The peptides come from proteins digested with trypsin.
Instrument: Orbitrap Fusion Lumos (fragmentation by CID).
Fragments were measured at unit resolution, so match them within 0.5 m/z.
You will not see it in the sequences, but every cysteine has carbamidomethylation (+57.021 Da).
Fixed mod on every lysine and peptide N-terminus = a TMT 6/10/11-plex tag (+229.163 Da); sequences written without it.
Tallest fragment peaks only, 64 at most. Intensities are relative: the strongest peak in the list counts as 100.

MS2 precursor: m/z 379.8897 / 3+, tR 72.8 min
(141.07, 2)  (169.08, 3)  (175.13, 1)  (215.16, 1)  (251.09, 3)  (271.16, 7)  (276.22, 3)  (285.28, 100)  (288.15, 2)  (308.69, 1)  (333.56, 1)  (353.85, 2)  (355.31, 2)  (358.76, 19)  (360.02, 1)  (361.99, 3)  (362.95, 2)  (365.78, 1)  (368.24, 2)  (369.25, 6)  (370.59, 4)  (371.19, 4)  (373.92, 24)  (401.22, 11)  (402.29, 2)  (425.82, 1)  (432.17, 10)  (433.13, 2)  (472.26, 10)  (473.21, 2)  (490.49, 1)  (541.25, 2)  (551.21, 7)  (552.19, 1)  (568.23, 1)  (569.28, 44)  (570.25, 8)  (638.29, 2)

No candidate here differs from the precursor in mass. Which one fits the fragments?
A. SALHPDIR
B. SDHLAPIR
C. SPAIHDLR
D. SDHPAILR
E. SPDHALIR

D
b and y ions matched in the spectrum: 6 for A, 7 for B, 5 for C, 11 for D and 8 for E.

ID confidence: firm
Explained peaks: 285.28 -> y5++ or b3++ | 569.28 -> y5 or b3 | 373.92 -> precursor-H2O+++ | 401.22 -> y3 | 432.17 -> b2 | 472.26 -> y4 | 551.21 -> b3-H2O | 271.16 -> y2-NH3 | 369.25 -> b5++ | 353.85 -> y6++ | 402.29 -> y3 isotope | 433.13 -> b2 isotope | 552.19 -> b3-H2O isotope